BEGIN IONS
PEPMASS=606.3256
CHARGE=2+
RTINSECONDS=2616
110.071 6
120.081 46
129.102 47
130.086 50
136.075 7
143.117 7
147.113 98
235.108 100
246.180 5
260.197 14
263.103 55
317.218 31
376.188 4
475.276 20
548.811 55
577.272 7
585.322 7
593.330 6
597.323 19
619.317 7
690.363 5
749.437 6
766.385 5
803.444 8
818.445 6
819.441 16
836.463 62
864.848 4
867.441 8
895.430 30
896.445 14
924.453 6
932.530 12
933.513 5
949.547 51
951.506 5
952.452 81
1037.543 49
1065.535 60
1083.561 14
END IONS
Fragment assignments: 120.08 imm(F), 129.10 y1-H2O, 130.09 y1-NH3, 147.11 y1, 235.11 a2, 260.20 y2, 263.10 b2, 317.22 y3, 376.19 b3, 475.28 y8 2+, 548.81 y9 2+, 593.33 y5, 597.32 prec-H2O 2+, 619.32 b5, 749.44 y6, 766.39 b6, 818.45 y7-H2O, 819.44 y7-NH3, 836.46 y7, 867.44 a7, 895.43 b7, 924.45 a8, 949.55 y8, 952.45 b8, 1037.54 a9, 1065.54 b9
Leading candidate: DFISRFEGLK
Match confidence: 99%
Other possibilities: none close
Mods: none | Chemical formula: C56H86N14O16 | Matched intensity: 90% | Order not shown by the fragments: none

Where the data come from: Organism: Homo sapiens. The protease used was trypsin. Ions fragmented via HCD.